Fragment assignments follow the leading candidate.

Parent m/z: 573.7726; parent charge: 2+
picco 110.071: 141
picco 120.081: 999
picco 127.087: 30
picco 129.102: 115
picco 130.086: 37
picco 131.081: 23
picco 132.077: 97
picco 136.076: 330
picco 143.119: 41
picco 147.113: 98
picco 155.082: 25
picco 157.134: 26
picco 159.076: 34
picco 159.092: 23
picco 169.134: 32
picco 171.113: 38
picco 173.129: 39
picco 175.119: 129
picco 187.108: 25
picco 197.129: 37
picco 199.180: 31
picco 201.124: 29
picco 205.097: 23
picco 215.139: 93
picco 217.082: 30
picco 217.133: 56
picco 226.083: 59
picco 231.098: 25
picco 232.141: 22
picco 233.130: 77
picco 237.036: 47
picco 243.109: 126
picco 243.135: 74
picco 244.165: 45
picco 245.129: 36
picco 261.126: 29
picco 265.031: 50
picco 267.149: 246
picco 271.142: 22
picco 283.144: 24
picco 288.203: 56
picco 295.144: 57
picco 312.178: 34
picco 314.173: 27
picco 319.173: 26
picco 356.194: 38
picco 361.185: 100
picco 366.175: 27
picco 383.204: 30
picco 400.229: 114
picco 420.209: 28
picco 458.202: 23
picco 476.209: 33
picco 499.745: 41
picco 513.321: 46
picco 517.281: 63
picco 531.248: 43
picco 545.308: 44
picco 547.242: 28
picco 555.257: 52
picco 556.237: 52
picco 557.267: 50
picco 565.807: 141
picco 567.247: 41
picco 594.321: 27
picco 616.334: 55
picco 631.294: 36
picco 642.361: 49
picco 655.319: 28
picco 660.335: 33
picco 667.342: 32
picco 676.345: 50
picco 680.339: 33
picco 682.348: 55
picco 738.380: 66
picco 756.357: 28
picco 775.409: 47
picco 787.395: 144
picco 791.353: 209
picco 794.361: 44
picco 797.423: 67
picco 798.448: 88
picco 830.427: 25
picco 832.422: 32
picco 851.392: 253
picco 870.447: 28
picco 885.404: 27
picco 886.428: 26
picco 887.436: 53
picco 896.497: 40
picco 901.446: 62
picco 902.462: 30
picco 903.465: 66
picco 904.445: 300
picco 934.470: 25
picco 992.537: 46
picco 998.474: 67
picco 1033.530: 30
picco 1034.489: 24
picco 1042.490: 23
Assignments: 175.119 y1 | 226.083 b2-NH3 | 243.109 b2 | 356.194 b3 | 383.204 y3-NH3 | 400.229 y3 | 513.321 y4 | 642.361 y5 | 791.353 y6 | 886.428 y7-H2O | 904.445 y7
Possible peptides:
#1 NQLC[Methylthio]EIPQR, probability 0.99
Modified residues: methylthio (MMTS) blocking on C4 | Formula: C46H79N15O15S2 | Precursor error: -1.3 ppm | Matched intensity: 16% | Backbone bonds with an ion: 6 of 8 | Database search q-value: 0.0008 | From protein: Leucine rich repeat containing 40 (Lrrc40, A0A8I6GL58) | Location: 435-443 | Order taken from the database: N1-Q2, P7-Q8

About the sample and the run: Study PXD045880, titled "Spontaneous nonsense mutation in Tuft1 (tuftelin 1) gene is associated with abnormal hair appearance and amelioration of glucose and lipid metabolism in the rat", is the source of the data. The sample was taken from Rattus norvegicus. Proteolysis: trypsin. MS2 spectra: HCD, acquired on Orbitrap Exploris 480.